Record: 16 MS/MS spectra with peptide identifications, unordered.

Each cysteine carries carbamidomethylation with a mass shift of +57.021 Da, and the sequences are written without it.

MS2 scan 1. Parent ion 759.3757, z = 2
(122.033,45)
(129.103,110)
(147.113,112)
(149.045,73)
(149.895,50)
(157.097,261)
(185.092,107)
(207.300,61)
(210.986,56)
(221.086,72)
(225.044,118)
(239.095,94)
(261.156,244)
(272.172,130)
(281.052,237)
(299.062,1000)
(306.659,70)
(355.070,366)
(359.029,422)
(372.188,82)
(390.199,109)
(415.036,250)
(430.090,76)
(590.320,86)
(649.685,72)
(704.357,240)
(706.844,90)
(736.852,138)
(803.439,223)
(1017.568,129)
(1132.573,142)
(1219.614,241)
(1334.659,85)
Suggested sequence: SPNSDTLVNSIENK [0.99]
PTMs: none | Theoretical neutral mass: 1516.7369 Da | Bond coverage: 10 of 13 | Observed mass: 1516.737 Da | Order not fixed by the main ion series: S1-P2, T6-L7, S10-I11
Identified fragments: y1-H2O at 129.10 | y1 at 147.11 | a2 at 157.10 | b2 at 185.09 | y2 at 261.16 | y3-H2O at 372.19 | y3 at 390.20 | y5 at 590.32 | y6 at 704.36 | y13-H2O++ at 706.84 | y7 at 803.44 | y9 at 1017.57 | y10 at 1132.57 | y11 at 1219.61

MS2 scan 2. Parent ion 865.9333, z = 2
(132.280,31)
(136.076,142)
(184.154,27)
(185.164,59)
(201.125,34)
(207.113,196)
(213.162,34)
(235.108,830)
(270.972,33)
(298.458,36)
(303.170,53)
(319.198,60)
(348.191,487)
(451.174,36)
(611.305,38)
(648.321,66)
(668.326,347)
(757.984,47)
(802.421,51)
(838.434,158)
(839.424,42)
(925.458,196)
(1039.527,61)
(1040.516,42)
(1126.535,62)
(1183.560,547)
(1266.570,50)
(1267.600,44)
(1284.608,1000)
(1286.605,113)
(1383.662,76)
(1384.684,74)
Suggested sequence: YALVTGSNSGIGYETAK [0.99]
PTMs: none | Theoretical neutral mass: 1729.8523 Da | Bond coverage: 10 of 16 | Observed mass: 1729.852 Da | Order not fixed by the main ion series: Y1-A2, S7-N8, G10-I11, Y13-E14, T15-K17
Identified fragments: immonium Y at 136.08 | int LV-CO at 185.16 | y2-NH3 at 201.13 | a2 at 207.11 | int LV at 213.16 | b2 at 235.11 | y3 at 319.20 | b3 at 348.19 | y5 at 611.31 | y6 at 668.33 | y8 at 838.43 | y9 at 925.46 | y11 at 1126.54 | y12 at 1183.56 | y13 at 1284.61 | y14 at 1383.66

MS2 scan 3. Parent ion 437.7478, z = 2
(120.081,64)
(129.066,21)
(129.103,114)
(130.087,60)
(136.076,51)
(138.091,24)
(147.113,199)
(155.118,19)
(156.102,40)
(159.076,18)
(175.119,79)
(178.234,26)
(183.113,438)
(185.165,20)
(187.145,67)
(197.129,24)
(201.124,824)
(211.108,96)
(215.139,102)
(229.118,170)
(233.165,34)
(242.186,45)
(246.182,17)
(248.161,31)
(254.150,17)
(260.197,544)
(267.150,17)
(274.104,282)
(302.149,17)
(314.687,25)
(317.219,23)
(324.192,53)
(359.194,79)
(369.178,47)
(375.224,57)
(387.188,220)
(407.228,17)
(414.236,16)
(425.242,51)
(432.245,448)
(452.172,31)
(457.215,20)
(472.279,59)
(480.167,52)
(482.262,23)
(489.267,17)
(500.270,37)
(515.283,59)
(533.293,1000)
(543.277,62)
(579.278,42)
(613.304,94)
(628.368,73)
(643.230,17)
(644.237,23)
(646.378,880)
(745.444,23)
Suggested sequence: EVLTGDLK [0.99]
PTMs: none | Theoretical neutral mass: 873.4807 Da | Bond coverage: 7 of 7 | Observed mass: 873.481 Da | Order not fixed by the main ion series: none
Identified fragments: y1-H2O at 129.10 | y1-NH3 at 130.09 | y1 at 147.11 | int TG at 159.08 | int LT-CO at 187.15 | int LT-H2O at 197.13 | a2 at 201.12 | b2-H2O at 211.11 | int LT at 215.14 | b2 at 229.12 | y2-H2O at 242.19 | y2 at 260.20 | y5++ at 267.15 | int TGD at 274.10 | y6-H2O++ at 314.69 | b3-H2O at 324.19 | y3 at 375.22 | int LTGD at 387.19 | y4-H2O at 414.24 | b4-H2O at 425.24 | y4 at 432.25 | a5 at 472.28 | b5-H2O at 482.26 | b5 at 500.27 | y5-H2O at 515.28 | y5 at 533.29 | y6-H2O at 628.37 | y6 at 646.38 | y7 at 745.44

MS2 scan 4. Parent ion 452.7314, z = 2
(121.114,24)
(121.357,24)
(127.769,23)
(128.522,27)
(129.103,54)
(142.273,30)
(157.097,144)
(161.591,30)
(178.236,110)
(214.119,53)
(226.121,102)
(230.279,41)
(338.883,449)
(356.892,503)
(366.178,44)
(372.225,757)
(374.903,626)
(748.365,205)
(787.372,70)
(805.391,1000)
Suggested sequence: VGGTSMPQK [0.95]
PTMs: none | Theoretical neutral mass: 903.4484 Da | Bond coverage: 4 of 8 | Observed mass: 903.448 Da | Order not fixed by the main ion series: T4-M6, P7-K9
Identified fragments: a2 at 129.10 | b2 at 157.10 | b3 at 214.12 | int PQ at 226.12 | y7-NH3++ at 366.18 | y3 at 372.23 | y7 at 748.37 | y8-H2O at 787.37 | y8 at 805.39

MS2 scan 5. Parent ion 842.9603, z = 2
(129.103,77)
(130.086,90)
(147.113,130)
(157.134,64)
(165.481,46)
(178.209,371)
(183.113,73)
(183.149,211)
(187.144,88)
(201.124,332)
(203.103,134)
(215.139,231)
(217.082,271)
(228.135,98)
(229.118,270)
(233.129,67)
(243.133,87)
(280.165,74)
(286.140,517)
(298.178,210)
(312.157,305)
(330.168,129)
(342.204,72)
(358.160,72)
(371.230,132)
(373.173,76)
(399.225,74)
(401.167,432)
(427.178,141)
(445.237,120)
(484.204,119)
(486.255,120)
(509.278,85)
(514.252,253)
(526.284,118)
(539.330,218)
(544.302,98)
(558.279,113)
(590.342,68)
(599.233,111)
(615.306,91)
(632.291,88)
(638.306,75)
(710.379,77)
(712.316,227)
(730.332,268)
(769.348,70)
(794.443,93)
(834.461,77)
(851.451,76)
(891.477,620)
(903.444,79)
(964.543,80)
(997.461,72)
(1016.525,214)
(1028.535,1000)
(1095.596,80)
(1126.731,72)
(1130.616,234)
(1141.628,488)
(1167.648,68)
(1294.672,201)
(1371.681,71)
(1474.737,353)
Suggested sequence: TTIEVIHGLMAQMIK [0.99]
PTMs: none | Theoretical neutral mass: 1683.9052 Da | Bond coverage: 10 of 14 | Observed mass: 1683.906 Da | Order not fixed by the main ion series: I3-E4, A11-Q12, M13-I14
Identified fragments: y1-H2O at 129.10 | y1-NH3 at 130.09 | y1 at 147.11 | b2 at 203.10 | b3-H2O at 298.18 | int IEV at 342.20 | b4 at 445.24 | b5-H2O at 526.28 | b5 at 544.30 | y5 at 590.34 | b7 at 794.44 | y7 at 834.46 | b8 at 851.45 | y8 at 891.48 | b9 at 964.54 | y9 at 1028.54 | b10 at 1095.60 | y10 at 1141.63 | b12 at 1294.67

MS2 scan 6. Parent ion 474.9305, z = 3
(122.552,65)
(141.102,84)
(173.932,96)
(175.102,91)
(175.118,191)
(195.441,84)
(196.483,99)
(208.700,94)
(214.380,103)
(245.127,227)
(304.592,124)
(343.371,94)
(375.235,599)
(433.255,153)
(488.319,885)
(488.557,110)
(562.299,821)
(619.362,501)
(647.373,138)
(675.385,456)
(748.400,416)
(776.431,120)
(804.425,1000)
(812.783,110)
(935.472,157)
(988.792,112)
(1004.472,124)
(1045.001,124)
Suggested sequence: RLYELEMLLSR [0.99]
PTMs: none | Theoretical neutral mass: 1421.7701 Da | Bond coverage: 7 of 10 | Observed mass: 1421.770 Da | Order not fixed by the main ion series: R1-Y3, L9-S10
Identified fragments: y1 at 175.12 | y2-NH3 at 245.13 | y3 at 375.24 | b3 at 433.26 | y4 at 488.32 | b4 at 562.30 | y5 at 619.36 | b5 at 675.39 | y6 at 748.40 | a6 at 776.43 | b6 at 804.43 | b7 at 935.47

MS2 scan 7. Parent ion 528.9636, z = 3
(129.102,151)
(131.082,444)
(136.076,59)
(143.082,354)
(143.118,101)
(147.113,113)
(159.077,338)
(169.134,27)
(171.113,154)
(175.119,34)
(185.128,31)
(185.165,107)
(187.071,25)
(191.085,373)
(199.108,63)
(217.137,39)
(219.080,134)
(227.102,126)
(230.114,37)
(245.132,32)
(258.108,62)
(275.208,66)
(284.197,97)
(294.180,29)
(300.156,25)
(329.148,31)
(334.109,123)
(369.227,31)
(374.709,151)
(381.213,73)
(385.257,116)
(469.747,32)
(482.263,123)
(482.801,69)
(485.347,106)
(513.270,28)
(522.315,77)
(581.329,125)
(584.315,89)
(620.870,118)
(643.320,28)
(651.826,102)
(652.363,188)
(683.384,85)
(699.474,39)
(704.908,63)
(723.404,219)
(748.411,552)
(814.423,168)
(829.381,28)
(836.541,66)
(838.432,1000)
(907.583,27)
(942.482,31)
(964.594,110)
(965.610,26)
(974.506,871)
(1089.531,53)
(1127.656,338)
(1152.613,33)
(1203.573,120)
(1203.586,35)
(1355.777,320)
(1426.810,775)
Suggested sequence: SAADLYGAHTLPIKK [0.99]
PTMs: none | Theoretical neutral mass: 1583.8671 Da | Bond coverage: 11 of 14 | Observed mass: 1583.869 Da | Order not fixed by the main ion series: S1-A2, T10-L11, P12-I13
Identified fragments: y1-H2O at 129.10 | a2 at 131.08 | immonium Y at 136.08 | y1 at 147.11 | b2 at 159.08 | b3 at 230.11 | int AAD at 258.11 | y2 at 275.21 | int ADL at 300.16 | y9++ at 482.80 | y4 at 485.35 | y11++ at 620.87 | y6 at 699.47 | y13-H2O++ at 704.91 | y7 at 836.54 | y8 at 907.58 | y9 at 964.59 | y10 at 1127.66 | y12 at 1355.78 | y13 at 1426.81

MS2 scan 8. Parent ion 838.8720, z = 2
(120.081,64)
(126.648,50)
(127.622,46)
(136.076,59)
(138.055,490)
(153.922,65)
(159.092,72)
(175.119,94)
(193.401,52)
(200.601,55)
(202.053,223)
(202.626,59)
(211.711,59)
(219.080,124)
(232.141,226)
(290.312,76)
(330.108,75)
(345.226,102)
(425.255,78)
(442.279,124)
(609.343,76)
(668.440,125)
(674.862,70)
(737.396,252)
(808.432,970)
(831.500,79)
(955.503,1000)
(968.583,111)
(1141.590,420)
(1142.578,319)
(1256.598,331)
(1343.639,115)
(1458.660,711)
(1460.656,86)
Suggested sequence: AM(+15.99)DSDWFAQTYLGR [0.99]
PTMs: oxidation on M2 | Theoretical neutral mass: 1675.7301 Da | Bond coverage: 11 of 13 | Observed mass: 1675.729 Da | Order not fixed by the main ion series: A1-M2, T10-Y11
Identified fragments: immonium F at 120.08 | immonium Y at 136.08 | immonium W at 159.09 | y1 at 175.12 | b2 at 219.08 | y2 at 232.14 | y3 at 345.23 | y5 at 609.34 | y6 at 737.40 | y7 at 808.43 | y8 at 955.50 | y9 at 1141.59 | y10 at 1256.60 | y11 at 1343.64 | y12 at 1458.66

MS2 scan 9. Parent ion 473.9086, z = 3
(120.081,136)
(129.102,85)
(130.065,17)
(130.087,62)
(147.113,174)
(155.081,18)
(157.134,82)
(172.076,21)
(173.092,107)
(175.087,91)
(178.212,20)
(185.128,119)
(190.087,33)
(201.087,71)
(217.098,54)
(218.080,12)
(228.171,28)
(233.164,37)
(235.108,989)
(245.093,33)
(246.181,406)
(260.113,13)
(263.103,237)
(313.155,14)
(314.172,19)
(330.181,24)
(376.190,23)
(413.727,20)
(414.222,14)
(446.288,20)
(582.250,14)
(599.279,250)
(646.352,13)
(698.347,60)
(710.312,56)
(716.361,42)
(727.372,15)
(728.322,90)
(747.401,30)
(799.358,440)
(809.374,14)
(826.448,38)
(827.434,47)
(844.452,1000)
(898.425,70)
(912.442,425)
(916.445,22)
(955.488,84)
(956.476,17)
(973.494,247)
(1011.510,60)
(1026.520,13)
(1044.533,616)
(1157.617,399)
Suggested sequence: DFIAEPTREDVK [0.99]
PTMs: none | Theoretical neutral mass: 1418.7042 Da | Bond coverage: 8 of 11 | Observed mass: 1418.704 Da | Order not fixed by the main ion series: D1-F2, R8-D10
Identified fragments: immonium F at 120.08 | y1-H2O at 129.10 | y1-NH3 at 130.09 | y1 at 147.11 | int IA-CO at 157.13 | int AE-CO at 173.09 | int IA at 185.13 | int AE at 201.09 | y2-H2O at 228.17 | a2 at 235.11 | b2-H2O at 245.09 | y2 at 246.18 | b2 at 263.10 | int IAE at 314.17 | b3 at 376.19 | y7-H2O++ at 413.73 | int PTRED at 599.28 | y5 at 646.35 | int PTREDV at 698.35 | y6 at 747.40 | y7-H2O at 826.45 | y7-NH3 at 827.43 | y7 at 844.45 | y8-H2O at 955.49 | y8-NH3 at 956.48 | y8 at 973.49 | y9-H2O at 1026.52 | y9 at 1044.53 | y10 at 1157.62

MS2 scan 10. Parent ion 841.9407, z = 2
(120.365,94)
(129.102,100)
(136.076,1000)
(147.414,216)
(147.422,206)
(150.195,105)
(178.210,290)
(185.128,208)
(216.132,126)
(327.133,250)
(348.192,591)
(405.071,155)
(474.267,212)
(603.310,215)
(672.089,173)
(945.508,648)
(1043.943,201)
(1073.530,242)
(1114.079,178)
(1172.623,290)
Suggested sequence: LAYYVQTQLEQAQK [0.90]
PTMs: none | Theoretical neutral mass: 1681.8675 Da | Bond coverage: 6 of 13 | Observed mass: 1681.867 Da | Order not fixed by the main ion series: L1-A2, V5-Q6, T7-L9, Q11-K14
Identified fragments: y1-H2O at 129.10 | immonium Y at 136.08 | b2 at 185.13 | int YY at 327.13 | b3 at 348.19 | y4 at 474.27 | y5 at 603.31 | y8 at 945.51 | y10 at 1172.62

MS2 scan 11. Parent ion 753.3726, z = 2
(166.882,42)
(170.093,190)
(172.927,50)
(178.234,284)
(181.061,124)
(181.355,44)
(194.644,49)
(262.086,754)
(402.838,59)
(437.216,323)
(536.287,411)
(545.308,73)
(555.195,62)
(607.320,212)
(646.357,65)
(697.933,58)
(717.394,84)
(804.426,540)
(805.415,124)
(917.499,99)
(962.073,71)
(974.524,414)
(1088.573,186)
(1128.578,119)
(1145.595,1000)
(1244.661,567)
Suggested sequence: NM(+15.99)VGNGISATGEALR [0.99]
PTMs: oxidation on M2 | Theoretical neutral mass: 1504.7304 Da | Bond coverage: 9 of 14 | Observed mass: 1504.731 Da | Order not fixed by the main ion series: N1-M2, G11-R15
Identified fragments: b2 at 262.09 | y5 at 545.31 | y6 at 646.36 | y7 at 717.39 | y8 at 804.43 | y9 at 917.50 | y10 at 974.52 | y11 at 1088.57 | y12-NH3 at 1128.58 | y12 at 1145.60 | y13 at 1244.66

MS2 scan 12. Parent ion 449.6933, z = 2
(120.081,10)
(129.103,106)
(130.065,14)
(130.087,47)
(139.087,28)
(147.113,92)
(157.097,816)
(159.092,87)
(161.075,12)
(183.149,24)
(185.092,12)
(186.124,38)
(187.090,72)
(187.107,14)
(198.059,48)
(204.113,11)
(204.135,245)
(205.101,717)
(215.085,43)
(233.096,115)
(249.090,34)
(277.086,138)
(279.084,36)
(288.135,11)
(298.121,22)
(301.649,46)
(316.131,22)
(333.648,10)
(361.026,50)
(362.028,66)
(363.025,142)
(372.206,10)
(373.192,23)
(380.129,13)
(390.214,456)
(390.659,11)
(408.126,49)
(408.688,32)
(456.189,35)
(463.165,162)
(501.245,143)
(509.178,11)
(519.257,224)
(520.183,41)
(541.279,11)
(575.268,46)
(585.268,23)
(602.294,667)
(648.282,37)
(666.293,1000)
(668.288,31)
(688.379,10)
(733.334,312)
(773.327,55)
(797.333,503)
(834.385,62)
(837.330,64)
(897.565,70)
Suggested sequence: TMM(+15.99)EWGK [0.99]
PTMs: oxidation on M3 | Theoretical neutral mass: 897.3725 Da | Bond coverage: 6 of 6 | Observed mass: 897.372 Da | Order not fixed by the main ion series: none
Identified fragments: y1-H2O at 129.10 | y1-NH3 at 130.09 | y1 at 147.11 | immonium W at 159.09 | y2-H2O at 186.12 | y2-NH3 at 187.11 | y2 at 204.14 | a2 at 205.10 | b2-H2O at 215.09 | b2 at 233.10 | int M(+15.99)E-CO at 249.09 | int M(+15.99)E at 277.09 | int MM(+15.99) at 279.08 | y5-CH4SO++ at 301.65 | b3-CH4SO at 316.13 | y5++ at 333.65 | y3-H2O at 372.21 | y3-NH3 at 373.19 | b3 at 380.13 | y3 at 390.21 | y6-NH3++ at 390.66 | int MM(+15.99)E at 408.13 | int M(+15.99)EW at 463.17 | y4-H2O at 501.25 | b4 at 509.18 | y4 at 519.26 | int M(+15.99)EWG at 520.18 | y5-CH4SO at 602.29 | y5-H2O at 648.28 | y5 at 666.29 | y6-CH4SO at 733.33 | y6 at 797.33

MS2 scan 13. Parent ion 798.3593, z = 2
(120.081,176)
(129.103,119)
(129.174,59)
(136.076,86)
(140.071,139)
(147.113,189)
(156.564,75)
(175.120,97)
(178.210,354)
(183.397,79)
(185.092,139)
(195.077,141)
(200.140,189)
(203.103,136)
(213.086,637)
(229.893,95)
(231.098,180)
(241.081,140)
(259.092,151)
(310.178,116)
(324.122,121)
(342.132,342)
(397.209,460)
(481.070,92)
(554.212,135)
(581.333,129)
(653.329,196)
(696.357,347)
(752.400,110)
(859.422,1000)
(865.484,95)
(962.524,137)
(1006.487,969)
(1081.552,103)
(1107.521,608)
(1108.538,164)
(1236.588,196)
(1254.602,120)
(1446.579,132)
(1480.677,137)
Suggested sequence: ETEETFYDALSYK [0.99]
PTMs: none | Theoretical neutral mass: 1594.7039 Da | Bond coverage: 9 of 12 | Observed mass: 1594.704 Da | Order not fixed by the main ion series: E1-T2, E4-T5, A9-L10
Identified fragments: immonium F at 120.08 | y1-H2O at 129.10 | immonium Y at 136.08 | y1 at 147.11 | a2 at 203.10 | b2-H2O at 213.09 | b2 at 231.10 | int EE-H2O at 241.08 | int EE at 259.09 | y2 at 310.18 | b3-H2O at 342.13 | y3 at 397.21 | y5 at 581.33 | y6 at 696.36 | y7 at 859.42 | y8 at 1006.49 | y10 at 1236.59

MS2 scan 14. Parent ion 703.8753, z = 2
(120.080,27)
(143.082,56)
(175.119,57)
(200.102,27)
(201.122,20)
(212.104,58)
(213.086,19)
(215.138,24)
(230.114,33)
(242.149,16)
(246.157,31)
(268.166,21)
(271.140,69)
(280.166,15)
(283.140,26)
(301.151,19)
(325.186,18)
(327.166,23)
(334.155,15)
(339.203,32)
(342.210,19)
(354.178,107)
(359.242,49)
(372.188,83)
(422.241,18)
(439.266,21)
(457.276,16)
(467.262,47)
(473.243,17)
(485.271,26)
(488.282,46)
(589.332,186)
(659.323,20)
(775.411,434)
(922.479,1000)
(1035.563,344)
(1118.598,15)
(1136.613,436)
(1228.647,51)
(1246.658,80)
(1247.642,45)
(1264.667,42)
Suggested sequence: AAQTLFWTELAR [0.99]
PTMs: none | Theoretical neutral mass: 1405.7354 Da | Bond coverage: 10 of 11 | Observed mass: 1405.736 Da | Order not fixed by the main ion series: none
Identified fragments: immonium F at 120.08 | b2 at 143.08 | y1 at 175.12 | int AQ at 200.10 | int QT-H2O at 212.10 | int TL at 215.14 | int QT at 230.11 | y2 at 246.16 | b3 at 271.14 | int AQT-H2O at 283.14 | int AQT at 301.15 | int FW at 334.16 | y3-NH3 at 342.21 | b4-H2O at 354.18 | y3 at 359.24 | b4 at 372.19 | a5 at 457.28 | b5-H2O at 467.26 | b5 at 485.27 | y4 at 488.28 | y5 at 589.33 | y6 at 775.41 | y7 at 922.48 | y8 at 1035.56 | y9-H2O at 1118.60 | y9 at 1136.61 | y10-H2O at 1246.66 | y10-NH3 at 1247.64 | y10 at 1264.67

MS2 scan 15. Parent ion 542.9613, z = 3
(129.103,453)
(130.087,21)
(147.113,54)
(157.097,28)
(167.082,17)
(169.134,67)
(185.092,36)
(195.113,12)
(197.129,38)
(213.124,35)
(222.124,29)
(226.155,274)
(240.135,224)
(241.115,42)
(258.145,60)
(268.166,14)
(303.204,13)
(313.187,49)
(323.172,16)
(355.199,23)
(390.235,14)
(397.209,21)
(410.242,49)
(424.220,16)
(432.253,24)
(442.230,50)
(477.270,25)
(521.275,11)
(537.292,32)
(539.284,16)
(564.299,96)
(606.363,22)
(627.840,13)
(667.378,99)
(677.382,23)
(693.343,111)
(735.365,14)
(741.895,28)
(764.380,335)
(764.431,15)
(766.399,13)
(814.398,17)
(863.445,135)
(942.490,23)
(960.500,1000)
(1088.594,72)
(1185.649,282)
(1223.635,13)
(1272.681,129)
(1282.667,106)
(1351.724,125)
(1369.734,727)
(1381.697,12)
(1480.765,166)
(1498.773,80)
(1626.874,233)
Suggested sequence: KEPSPKPVAESSSGVK [0.99]
PTMs: none | Theoretical neutral mass: 1625.8625 Da | Bond coverage: 15 of 15 | Observed mass: 1625.862 Da | Order not fixed by the main ion series: none
Identified fragments: y1-H2O at 129.10 | y1-NH3 at 130.09 | y1 at 147.11 | int GV at 157.10 | int PS-H2O at 167.08 | int PV-CO at 169.13 | int PS at 185.09 | int PV at 197.13 | int PK at 226.16 | b2-H2O at 240.14 | b2 at 258.15 | int PVA at 268.17 | y3 at 303.20 | int SPK at 313.19 | b3 at 355.20 | y4 at 390.24 | int PVAE at 397.21 | int PSPK at 410.24 | b4-H2O at 424.22 | b8++ at 432.25 | b4 at 442.23 | y5 at 477.27 | b5-H2O at 521.28 | precursor-NH3+++ at 537.29 | b5 at 539.28 | y6 at 564.30 | int PSPKPV at 606.36 | y13-H2O++ at 627.84 | b6 at 667.38 | y7 at 693.34 | y8 at 764.38 | b7 at 764.43 | y9 at 863.45 | y10-H2O at 942.49 | y10 at 960.50 | y11 at 1088.59 | y12 at 1185.65 | y13 at 1272.68 | y14-H2O at 1351.72 | y14 at 1369.73 | b14 at 1381.70 | b15 at 1480.77 | y15 at 1498.77 | precursor at 1626.87

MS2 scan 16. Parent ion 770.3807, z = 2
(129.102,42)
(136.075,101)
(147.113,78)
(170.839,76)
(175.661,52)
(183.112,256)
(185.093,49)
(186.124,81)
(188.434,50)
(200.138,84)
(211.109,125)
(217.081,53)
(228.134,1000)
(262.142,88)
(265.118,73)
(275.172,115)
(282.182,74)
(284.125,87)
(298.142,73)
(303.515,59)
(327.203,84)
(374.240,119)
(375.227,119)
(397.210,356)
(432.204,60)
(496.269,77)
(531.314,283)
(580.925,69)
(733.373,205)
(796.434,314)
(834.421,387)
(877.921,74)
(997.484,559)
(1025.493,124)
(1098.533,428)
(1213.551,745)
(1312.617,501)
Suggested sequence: LNVDTYTSDGVLDK [0.99]
PTMs: none | Theoretical neutral mass: 1538.7464 Da | Bond coverage: 10 of 13 | Observed mass: 1538.747 Da | Order not fixed by the main ion series: L1-N2, S8-D9, G10-V11
Identified fragments: y1-H2O at 129.10 | immonium Y at 136.08 | y1 at 147.11 | a2 at 200.14 | b2-NH3 at 211.11 | int DT at 217.08 | b2 at 228.13 | y2 at 262.14 | int TY at 265.12 | b3 at 327.20 | y3 at 375.23 | y5 at 531.31 | y7 at 733.37 | y8 at 834.42 | y9 at 997.48 | y10 at 1098.53 | y11 at 1213.55 | y12 at 1312.62

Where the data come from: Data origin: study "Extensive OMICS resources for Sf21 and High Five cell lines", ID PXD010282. The study's record names Spodoptera frugiperda and Trichoplusia ni. Digestion of the proteins employed trypsin. Peaks come from MaxQuant's processed lists, in which most multiply charged fragments are given as 1+.